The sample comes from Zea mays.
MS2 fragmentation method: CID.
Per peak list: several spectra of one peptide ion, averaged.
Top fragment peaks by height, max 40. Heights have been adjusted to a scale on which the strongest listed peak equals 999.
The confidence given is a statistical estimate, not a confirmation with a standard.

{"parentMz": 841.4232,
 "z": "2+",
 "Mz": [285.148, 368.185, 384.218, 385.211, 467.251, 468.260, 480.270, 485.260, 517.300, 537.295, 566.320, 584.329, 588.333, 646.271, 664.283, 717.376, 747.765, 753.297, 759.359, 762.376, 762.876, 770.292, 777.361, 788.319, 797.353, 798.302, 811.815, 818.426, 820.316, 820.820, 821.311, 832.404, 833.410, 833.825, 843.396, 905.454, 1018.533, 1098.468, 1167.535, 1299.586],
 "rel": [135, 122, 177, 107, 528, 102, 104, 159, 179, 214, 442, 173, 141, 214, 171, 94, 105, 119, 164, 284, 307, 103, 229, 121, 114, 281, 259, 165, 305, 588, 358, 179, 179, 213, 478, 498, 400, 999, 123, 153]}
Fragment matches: 517.300 y5, 588.333 y6 +A, 717.376 y7 +E, 818.426 y8 +T, 905.454 y9 +S, 1018.533 y10 +L, 762.376 y15^2+, 664.283 b7, 777.361 b8 +L, 646.271 b7-H2O, 759.359 b8-H2O, 832.404 prec-H2O^2+, 762.876 y15^2+ isotope
Peptide call: GTYN(+0.98)GGLLSTEAGTLAR, almost certain
Monoisotopic mass: 1680.8319 Da